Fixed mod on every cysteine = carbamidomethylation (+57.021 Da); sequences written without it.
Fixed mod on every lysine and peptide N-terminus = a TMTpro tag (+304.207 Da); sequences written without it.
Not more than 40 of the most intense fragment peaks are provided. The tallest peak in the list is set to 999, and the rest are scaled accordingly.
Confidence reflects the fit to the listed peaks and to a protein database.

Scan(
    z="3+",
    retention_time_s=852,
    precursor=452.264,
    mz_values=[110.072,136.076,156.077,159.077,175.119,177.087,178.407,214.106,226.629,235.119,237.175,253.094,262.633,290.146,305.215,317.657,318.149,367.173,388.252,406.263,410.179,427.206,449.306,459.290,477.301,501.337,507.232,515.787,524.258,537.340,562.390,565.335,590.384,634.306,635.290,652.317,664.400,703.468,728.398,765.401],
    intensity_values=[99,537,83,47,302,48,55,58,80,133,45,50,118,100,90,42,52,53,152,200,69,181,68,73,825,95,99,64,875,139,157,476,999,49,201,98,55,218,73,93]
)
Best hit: TALLQPHDR, 0.99
Modifications: only the fixed ones
Chemical formula: C53[13C]7H100N16[15N]2O17
Calculated mass: 1353.7689 Da
Bond coverage: 8 of 8
Protein match: Serine hydroxymethyltransferase, mitochondrial (SHMT2, P34897)
Protein positions: 152-160
Species: Homo sapiens
Measured neutral mass: 1353.770 Da
Peptide ends: one end was not made by the enzyme
Labelled peaks: immonium H (110.07), y1 (175.12), y3^2 (214.11), internal PH (235.12), internal HD (253.09), y4^2 (262.63), y2 (290.15), tag ion (305.22), y5-H2O^2 (317.66), y5-NH3^2 (318.15), b1 (406.26), y3-NH3 (410.18), y3 (427.21), a2 (449.31), b2-H2O (459.29), b2 (477.30), y4-NH3 (507.23), y4 (524.26), a3 (562.39), b3 (590.38), y5-H2O (634.31), y5-NH3 (635.29), y5 (652.32), b4 (703.47), y6 (765.40)

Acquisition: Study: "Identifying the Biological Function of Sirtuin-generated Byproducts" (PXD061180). This sample is of Homo sapiens origin. Recorded for this sample: strain: HCT116; material: cell lysate; extract: soluble fraction after 48-58 °C heat gradient; multiplexed treatments: water control, O-acetyl-ADP-ribose, ADP-ribose, nicotinamide, NAD, AMP (1 mM each). The protease used was trypsin. Run on Orbitrap Fusion Lumos, fragmented with HCD.